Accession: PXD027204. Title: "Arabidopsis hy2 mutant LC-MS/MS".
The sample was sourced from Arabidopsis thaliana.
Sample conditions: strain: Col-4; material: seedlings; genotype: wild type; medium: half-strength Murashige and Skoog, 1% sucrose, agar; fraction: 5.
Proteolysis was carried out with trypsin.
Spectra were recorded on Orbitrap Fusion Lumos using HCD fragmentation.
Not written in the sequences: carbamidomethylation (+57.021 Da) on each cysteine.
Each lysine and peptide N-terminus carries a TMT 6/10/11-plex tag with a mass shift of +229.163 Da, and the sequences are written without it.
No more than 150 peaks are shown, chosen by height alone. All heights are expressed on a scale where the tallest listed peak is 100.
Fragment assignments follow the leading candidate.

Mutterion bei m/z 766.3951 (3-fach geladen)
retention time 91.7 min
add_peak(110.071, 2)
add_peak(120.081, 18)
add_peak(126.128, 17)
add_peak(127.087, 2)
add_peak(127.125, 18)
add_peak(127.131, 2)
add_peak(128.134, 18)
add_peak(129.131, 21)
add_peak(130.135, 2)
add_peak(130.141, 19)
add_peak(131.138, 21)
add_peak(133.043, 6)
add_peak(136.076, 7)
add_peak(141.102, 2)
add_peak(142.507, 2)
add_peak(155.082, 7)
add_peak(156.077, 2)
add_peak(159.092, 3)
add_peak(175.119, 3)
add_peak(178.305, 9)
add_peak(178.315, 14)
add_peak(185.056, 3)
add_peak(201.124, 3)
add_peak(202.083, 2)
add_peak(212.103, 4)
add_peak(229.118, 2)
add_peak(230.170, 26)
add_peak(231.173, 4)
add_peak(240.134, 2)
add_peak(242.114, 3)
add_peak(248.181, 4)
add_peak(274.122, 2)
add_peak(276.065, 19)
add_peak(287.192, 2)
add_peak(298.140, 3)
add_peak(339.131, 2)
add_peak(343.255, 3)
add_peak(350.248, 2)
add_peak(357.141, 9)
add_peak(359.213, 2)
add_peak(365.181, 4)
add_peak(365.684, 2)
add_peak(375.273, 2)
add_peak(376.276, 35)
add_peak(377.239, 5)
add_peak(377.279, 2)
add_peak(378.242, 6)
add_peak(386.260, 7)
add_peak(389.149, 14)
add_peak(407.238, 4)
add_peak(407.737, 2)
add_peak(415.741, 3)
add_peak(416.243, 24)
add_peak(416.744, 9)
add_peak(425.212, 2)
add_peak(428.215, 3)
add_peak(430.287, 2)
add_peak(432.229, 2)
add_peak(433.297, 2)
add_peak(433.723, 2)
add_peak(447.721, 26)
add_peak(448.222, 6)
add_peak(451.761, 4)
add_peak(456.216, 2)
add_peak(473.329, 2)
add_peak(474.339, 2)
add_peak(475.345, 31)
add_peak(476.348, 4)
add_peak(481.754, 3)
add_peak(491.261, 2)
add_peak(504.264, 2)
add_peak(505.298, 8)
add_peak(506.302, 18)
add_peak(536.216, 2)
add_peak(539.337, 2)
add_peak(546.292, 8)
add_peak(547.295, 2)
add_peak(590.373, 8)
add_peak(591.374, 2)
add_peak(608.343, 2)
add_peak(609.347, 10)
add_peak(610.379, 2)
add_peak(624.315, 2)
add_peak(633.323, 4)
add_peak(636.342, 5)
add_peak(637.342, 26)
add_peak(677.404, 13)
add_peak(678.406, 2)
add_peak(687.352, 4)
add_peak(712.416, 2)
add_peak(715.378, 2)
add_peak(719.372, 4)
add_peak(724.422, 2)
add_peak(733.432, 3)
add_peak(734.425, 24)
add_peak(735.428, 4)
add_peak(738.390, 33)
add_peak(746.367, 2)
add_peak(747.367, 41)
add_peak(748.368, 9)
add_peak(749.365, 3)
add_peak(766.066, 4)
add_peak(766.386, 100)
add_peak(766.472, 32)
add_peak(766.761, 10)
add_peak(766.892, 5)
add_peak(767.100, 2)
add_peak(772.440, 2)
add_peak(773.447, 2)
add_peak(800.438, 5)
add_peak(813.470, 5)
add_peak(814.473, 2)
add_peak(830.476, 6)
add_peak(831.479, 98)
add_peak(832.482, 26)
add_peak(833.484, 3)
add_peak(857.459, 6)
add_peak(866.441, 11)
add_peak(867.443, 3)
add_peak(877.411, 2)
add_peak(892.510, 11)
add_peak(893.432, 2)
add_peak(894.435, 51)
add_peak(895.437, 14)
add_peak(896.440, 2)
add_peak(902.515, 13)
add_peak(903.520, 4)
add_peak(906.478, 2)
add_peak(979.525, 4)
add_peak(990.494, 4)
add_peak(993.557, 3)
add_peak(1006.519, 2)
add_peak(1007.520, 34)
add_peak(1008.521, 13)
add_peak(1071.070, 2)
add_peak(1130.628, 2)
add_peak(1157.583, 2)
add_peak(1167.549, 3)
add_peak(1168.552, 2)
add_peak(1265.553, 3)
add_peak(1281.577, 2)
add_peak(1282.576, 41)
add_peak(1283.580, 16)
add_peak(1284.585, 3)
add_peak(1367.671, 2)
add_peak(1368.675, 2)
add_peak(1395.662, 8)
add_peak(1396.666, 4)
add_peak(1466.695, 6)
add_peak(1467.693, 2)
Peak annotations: y1+ +K at 376.276 | y2+ +V at 475.345 | y3+ +D at 590.373 | y4+ +S at 677.404 | y5+ +G at 734.425 | y6+ +P at 831.479 | y6++ at 416.243 | y7+ +A at 902.515 | y7++ at 451.761 | y9+ +DL at 1130.628 | b1+ +G at 287.192 | b2+ +V at 386.260 | b3+ +C at 546.292 | b4+ +S at 633.323 | b5+ +N at 747.367 | b6+ +F at 894.435 | b7+ +L at 1007.520 | b8+ +C at 1167.549 | b9+ +D at 1282.576 | b10+ +L at 1395.662 | b11+ +A at 1466.695 | y6-H2O+ at 813.470 | y6-H2O++ at 407.238 | b6-NH3+ at 877.411 | b7-NH3+ at 990.494 | b9-NH3+ at 1265.553 | a5+ at 719.372 | a6+ at 866.441 | a7+ at 979.525 | a10+ at 1367.671 | internal PG-CO at 127.087 | internal PG at 155.082 | internal DL-CO at 201.124 | internal SN at 202.083 | internal DL at 229.118 | internal PGS at 242.114 | internal LC at 274.122 | internal CD at 276.065 | internal PGSD at 357.141 | internal LCD at 389.149 | internal FLCD at 536.216 | immonium F at 120.081 | immonium C(cam) at 133.043 | intact tag at 230.170 | tag reporter at 126.128 | tag reporter at 127.125 | tag reporter at 127.131 | tag reporter at 128.134 | tag reporter at 129.131 | tag reporter at 130.135 | tag reporter at 130.141 | tag reporter at 131.138 | intact tag iso1 at 231.173 | y1+ iso1 at 377.279 | y6-H2O++ iso1 at 407.737 | y6++ iso1 at 416.744 | y2+ iso1 at 476.348 | b3+ iso1 at 547.295 | y3+ iso1 at 591.374 | y4+ iso1 at 678.406 | y5+ iso1 at 735.428 | b5+ iso1 at 748.368 | b5+ iso2 at 749.365 | y6-H2O+ iso1 at 814.473 | y6+ iso1 at 832.482 | y6+ iso2 at 833.484 | a6+ iso1 at 867.443 | b6+ iso1 at 895.437 | b6+ iso2 at 896.440 | y7+ iso1 at 903.520 | b7+ iso1 at 1008.521 | b8+ iso1 at 1168.552 | b9+ iso1 at 1283.580 | b9+ iso2 at 1284.585 | a10+ iso1 at 1368.675 | b10+ iso1 at 1396.666 | b11+ iso1 at 1467.693
Candidates:
1. GVCSNFLCDLAPGSDVK (prob. 99%)
Error: +1.6 ppm
Matched intensity: 65%
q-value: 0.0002